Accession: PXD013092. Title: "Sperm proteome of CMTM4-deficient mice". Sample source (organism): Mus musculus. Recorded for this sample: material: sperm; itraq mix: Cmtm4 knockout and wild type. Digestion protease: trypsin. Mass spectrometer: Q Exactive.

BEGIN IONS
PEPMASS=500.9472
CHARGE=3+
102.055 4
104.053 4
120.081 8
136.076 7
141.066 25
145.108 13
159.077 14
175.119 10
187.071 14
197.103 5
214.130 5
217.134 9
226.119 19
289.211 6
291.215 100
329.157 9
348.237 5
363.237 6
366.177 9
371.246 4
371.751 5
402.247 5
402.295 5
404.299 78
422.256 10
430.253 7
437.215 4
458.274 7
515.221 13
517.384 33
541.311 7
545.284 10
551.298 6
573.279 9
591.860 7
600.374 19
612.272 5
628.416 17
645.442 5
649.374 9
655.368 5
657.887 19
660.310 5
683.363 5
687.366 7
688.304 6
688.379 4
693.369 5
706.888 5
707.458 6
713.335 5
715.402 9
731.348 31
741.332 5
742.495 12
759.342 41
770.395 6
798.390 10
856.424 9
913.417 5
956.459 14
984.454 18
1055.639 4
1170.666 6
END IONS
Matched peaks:
291.215  y(1) +K[iTRAQ4plex]
404.299  y(2) +I
517.384  y(3) +I
645.442  y(4) +Q
742.495  y(5) +P
371.751  y(5)++
600.374  y(9)++
657.887  y(10)++ +D
715.402  y(11)++ +D
187.071  b(2) +AD
515.221  b(5) +DGR
612.272  b(6) +P
759.342  b(7) +F
984.454  b(9) +PQ
628.416  y(4)-NH3
363.237  y(5)-NH3++
591.860  y(9)-NH3++
649.374  y(10)-NH3++
706.888  y(11)-NH3++
741.332  b(7)-H2O
159.077  a(2)
731.348  a(7)
956.459  a(9)
214.130  int GR
226.119  int PQ
329.157  int DGR
120.081  immonium F
145.108  tag ion
What it could be:
  ADDGRPFPQIIK[iTRAQ4plex] (99%)
Modifications: an iTRAQ 4-plex tag on K12
Molecular formula: C65[13C]3H109N18[15N]O19
Calculated monoisotopic mass: 1499.8218 Da
Precursor mass error: -1.4 ppm
Backbone bonds with an ion: 10 of 11
Measured neutral mass: 1499.820 Da